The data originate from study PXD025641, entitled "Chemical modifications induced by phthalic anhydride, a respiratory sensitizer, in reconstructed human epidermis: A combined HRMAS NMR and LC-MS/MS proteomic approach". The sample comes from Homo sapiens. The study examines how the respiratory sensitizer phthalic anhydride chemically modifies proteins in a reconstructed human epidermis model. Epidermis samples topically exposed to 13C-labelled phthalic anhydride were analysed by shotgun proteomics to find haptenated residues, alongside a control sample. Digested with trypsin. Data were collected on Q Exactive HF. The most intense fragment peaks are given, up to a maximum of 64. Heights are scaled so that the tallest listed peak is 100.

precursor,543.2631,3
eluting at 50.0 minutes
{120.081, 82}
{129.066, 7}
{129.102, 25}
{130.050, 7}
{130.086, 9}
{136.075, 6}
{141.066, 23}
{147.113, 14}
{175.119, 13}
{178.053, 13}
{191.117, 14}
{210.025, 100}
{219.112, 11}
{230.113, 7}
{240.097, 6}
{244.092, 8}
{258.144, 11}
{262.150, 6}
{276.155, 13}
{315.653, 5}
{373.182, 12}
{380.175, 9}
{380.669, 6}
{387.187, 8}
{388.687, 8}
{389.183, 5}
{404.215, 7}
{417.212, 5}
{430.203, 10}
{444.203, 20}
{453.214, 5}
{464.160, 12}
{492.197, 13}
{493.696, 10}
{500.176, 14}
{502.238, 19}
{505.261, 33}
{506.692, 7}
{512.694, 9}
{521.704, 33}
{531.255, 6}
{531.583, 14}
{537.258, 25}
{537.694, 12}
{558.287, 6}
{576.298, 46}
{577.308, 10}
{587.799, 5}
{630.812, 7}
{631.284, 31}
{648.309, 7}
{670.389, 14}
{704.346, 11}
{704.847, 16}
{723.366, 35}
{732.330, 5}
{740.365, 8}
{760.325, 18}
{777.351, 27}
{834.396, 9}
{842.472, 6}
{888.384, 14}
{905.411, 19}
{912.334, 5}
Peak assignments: 147.113 -> y1 +K | 276.155 -> y2 +E | 404.215 -> y3 +Q | 505.261 -> y4 +T | 576.298 -> y5 +A | 723.366 -> y6 +F | 648.309 -> b5 | 777.351 -> b6 +E | 389.183 -> b6++ | 905.411 -> b7 +Q | 129.102 -> y1-H2O | 130.086 -> y1-NH3 | 258.144 -> y2-H2O | 387.187 -> y3-NH3 | 558.287 -> y5-H2O | 834.396 -> y7-NH3 | 417.212 -> y7-H2O++ | 502.238 -> b4-NH3 | 631.284 -> b5-NH3 | 315.653 -> b5-H2O++ | 760.325 -> b6-NH3 | 380.175 -> b6-H2O++ | 380.669 -> b6-NH3++ | 888.384 -> b7-NH3 | 444.203 -> b7-H2O++ | 732.330 -> b12-H2O++ | 537.258 -> precursor-H2O+++ | 191.117 -> internal FA-CO | 219.112 -> internal FA | 230.113 -> internal TQ | 120.081 -> imm. F | 136.075 -> imm. Y
Ranking:
  QYRAEEQFATQEK | very high, 99%
Formula: C70H106N20O25; Precursor error: +2.3 ppm; Bonds covered: 8 of 12; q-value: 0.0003; Protein's organism: Homo sapiens; Neutral mass: 1626.767 Da; Stretches of unproven order: Q1-E5